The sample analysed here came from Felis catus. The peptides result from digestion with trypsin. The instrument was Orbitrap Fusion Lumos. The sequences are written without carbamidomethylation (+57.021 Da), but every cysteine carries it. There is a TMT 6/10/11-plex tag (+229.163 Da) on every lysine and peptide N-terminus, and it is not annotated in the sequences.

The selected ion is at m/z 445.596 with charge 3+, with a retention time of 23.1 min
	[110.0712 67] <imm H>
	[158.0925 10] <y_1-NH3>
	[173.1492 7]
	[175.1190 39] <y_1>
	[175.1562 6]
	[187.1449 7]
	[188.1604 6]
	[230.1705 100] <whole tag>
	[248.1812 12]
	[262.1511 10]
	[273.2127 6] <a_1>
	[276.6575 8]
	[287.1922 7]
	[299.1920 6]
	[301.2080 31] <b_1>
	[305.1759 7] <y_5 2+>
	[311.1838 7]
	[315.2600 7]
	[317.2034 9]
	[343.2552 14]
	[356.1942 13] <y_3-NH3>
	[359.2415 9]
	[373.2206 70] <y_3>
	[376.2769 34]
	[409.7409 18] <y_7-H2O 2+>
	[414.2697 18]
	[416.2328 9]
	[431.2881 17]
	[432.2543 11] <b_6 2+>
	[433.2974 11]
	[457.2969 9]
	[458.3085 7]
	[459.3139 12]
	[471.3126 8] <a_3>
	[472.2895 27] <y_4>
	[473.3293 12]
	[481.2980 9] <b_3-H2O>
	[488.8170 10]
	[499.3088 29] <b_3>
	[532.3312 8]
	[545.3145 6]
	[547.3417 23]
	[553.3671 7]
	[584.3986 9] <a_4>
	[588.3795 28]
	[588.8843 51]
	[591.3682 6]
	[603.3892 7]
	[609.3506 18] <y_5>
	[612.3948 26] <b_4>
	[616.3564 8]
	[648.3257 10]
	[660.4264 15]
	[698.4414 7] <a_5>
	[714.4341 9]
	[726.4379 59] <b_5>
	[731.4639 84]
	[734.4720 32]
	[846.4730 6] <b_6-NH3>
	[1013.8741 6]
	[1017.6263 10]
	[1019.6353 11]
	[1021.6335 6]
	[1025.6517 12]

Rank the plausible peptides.
  APTLNHVPTR: very strong, 99%

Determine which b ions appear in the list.
b1, b3, b4, b5 and b6.

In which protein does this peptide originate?
Cadherin domain-containing protein (CDH16, A0ABI7W4K3), residues 664 to 673.

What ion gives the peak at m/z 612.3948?
The identity of the m/z 612.3948 peak is b_4: the first 4 residues (APTL), charge 1+.

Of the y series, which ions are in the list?
y1, y3, y4 and y5.